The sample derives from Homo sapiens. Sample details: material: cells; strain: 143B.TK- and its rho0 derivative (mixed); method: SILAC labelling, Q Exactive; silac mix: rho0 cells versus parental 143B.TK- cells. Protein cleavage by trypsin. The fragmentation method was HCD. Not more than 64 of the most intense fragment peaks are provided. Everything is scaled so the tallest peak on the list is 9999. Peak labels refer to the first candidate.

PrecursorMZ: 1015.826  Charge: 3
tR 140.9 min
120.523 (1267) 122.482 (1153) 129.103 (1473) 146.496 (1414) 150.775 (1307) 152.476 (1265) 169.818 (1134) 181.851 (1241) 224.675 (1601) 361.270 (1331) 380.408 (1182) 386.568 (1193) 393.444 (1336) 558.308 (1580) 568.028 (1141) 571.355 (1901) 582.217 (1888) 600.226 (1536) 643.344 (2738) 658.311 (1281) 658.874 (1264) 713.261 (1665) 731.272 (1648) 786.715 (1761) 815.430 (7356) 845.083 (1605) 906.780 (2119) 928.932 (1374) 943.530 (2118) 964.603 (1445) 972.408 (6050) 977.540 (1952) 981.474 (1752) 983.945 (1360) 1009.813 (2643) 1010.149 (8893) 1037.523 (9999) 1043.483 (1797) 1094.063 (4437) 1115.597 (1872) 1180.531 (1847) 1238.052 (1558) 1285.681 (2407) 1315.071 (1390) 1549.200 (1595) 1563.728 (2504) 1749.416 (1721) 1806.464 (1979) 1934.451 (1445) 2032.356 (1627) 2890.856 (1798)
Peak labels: 571.355 (y5), 815.430 (y7 +ED), 943.530 (y8 +K), 1115.597 (y10 +TA), 558.308 (y10++), 1037.523 (y19++), 1094.063 (y20++ +I), 906.780 (y25+++), 600.226 (b6), 731.272 (b7 +M), 972.408 (b9 +QI), 1180.531 (b22++), 1238.052 (b23++ +D), 582.217 (b6-H2O), 713.261 (b7-H2O), 1009.813 (p-H2O+++), 1010.149 (p-NH3+++)
Proposed peptides:
1. [Gln->pyro-Glu]-QTDQGSMQIPSRDDSTSLTAKEDVSIPR | 0.90
Chemical formula: C124H205N37O50S | Intensity explained: 53% | Cleavages seen: 10 of 27 | Neutral mass: 3044.456 Da | Order not fixed by the main ion series: Q1-D3, Q4-S6, P10-L18, T19-A20, V24-R28